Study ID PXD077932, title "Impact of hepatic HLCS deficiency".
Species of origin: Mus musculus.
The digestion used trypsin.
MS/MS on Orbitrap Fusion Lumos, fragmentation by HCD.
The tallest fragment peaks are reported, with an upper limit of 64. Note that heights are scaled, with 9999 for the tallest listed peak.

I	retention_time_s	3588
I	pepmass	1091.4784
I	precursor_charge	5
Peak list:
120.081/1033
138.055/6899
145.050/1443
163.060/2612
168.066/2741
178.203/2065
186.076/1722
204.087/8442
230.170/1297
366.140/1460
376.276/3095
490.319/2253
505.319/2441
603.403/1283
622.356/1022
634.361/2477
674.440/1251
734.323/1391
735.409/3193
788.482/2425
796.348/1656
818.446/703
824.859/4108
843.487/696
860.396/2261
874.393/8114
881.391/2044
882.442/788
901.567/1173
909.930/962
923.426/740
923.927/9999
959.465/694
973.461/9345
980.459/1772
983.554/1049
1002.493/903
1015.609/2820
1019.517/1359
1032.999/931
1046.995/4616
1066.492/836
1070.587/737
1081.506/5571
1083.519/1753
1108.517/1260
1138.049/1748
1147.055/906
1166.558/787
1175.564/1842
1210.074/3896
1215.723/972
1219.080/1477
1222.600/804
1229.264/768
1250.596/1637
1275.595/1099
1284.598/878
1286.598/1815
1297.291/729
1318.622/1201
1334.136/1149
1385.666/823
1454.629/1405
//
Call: not identified